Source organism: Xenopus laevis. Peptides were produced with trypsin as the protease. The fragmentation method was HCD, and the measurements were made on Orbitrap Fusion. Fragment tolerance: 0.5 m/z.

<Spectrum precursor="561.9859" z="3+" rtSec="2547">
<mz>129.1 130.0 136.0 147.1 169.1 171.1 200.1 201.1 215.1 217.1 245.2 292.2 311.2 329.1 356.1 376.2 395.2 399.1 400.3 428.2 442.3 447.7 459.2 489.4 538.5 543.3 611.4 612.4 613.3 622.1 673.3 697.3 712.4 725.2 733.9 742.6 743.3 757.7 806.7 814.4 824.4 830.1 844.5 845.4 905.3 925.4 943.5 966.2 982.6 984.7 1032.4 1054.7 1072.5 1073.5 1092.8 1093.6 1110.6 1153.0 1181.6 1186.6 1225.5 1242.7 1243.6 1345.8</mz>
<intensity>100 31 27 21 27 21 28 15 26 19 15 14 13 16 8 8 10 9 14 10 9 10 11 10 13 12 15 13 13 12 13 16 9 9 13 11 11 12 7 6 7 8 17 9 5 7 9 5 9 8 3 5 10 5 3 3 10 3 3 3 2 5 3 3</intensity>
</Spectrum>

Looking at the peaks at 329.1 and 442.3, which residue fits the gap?
For a gap of 113.2, the match is leucine or isoleucine (L/I), with residue mass 113.1.

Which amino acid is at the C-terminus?
Lysine, K.

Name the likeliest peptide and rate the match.
AKELGLEVFHAGTALK
How sure: 99%

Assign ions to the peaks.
{"129.1": "y1-H2O", "200.1": "b2", "147.1": "y1", "844.5": "y8", "697.3": "y7", "329.1": "b3", "245.2": "y5^2", "733.9": "y14-H2O^2", "538.5": "y15^3", "311.2": "b3-H2O", "622.1": "y12^2", "543.3": "y6-NH3", "743.3": "y14^2", "489.4": "y5", "1072.5": "y10", "845.4": "y8 isotope", "442.3": "b4", "943.5": "y9", "1242.7": "y12", "1073.5": "y10 isotope", "1243.6": "y12 isotope"}

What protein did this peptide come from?
Trifunctional purine biosynthetic protein adenosine-3 (gart.L, A0A1L8HCS3), residues 360 to 375 (other genes whose proteins hold it: 1).

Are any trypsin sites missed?
The chain stayed uncut after K2, which makes 1.

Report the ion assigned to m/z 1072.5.
The signal at m/z 1072.5 corresponds to y10, namely the last 10 residues (EVFHAGTALK), charge 1+.